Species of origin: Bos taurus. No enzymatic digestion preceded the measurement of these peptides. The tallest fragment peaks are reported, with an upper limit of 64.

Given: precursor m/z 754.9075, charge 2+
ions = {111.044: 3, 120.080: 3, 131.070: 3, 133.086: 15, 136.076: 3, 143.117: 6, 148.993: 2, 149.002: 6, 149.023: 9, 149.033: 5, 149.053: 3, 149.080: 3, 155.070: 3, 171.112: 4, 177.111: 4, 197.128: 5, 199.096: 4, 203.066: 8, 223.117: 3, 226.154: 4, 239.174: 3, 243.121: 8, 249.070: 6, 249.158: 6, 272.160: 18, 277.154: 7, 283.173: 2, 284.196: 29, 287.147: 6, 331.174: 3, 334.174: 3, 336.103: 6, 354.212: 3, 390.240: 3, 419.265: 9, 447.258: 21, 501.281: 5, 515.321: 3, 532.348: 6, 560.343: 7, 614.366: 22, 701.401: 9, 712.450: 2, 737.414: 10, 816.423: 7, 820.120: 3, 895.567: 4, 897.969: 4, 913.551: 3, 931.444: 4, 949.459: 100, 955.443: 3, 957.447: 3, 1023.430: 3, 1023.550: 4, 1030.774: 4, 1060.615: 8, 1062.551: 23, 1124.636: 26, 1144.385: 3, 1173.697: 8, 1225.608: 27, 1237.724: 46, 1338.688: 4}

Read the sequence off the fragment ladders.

Taking the precursor at m/z 754.9075 with its charge of 2+, we get a neutral mass of 1507.800 Da.

Reading the y ions from the C-terminus, with water plus a proton (19.018) as the start:
y2 249.070: +230.052 = possibly D + D
y3 336.103: +87.033 = S
y(n) 949.459: +613.356 = unidentified residues
y(n) 1062.551: +113.092 = L/I
y(n) 1225.608: +163.057 = Y
y(n) 1338.688: +113.080 = L/I
The gap from the last y ion to the whole peptide (MH+) is 170.12, which corresponds to tentatively A + V, or G + L/I, order unknown

b ions, from the N-terminus, starting at a proton (1.007):
b2 171.112: +170.105 = tentatively A + V, or G + L/I, order unknown
b3 284.196: +113.084 = L/I
b4 447.258: +163.062 = Y
b5 560.343: +113.085 = L/I
b(n) 913.551: +353.208 = unidentified residues
b(n) 1060.615: +147.064 = F
b(n) 1173.697: +113.082 = L/I
Last b -> MH+ - H2O (whole peptide): 317.10 = tentatively M + W, order unknown

Result: <170.105>LYL<353.208>FLS<230.052>, incomplete where a mass is shown. L = Leu or Ile.

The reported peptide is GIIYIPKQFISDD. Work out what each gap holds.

170.105 Da is GI, whose residues add up to 170.106.
353.208 Da is PKQ, whose residues add up to 353.206.
230.052 Da is DD, whose residues add up to 230.054.
The peptide's calculated mass is 1507.792 Da.

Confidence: secure, 99%
Assignments: 120.080 -> immonium F, 136.076 -> immonium Y, 143.117 -> a2+, 171.112 -> b2+, 203.066 -> internal SD, 226.154 -> internal PK, 249.070 -> y2+, 249.158 -> internal IY-CO, 277.154 -> internal IY, 284.196 -> b3+, 336.103 -> y3+, 354.212 -> internal PKQ, 390.240 -> internal IIY, 419.265 -> a4+, 447.258 -> b4+, 501.281 -> internal PKQF, 532.348 -> a5+, 560.343 -> b5+, 614.366 -> internal PKQFI, 913.551 -> b8+, 931.444 -> y8-H2O+, 949.459 -> y8+, 1060.615 -> b9+, 1062.551 -> y9+, 1173.697 -> b10+, 1225.608 -> y10+, 1338.688 -> y11+
Probably mixed in: GILRQITINDLPVG [z=2] - 272.160 -> y3+, 895.567 -> b8+, 1124.636 -> b10+, 1237.724 -> b11+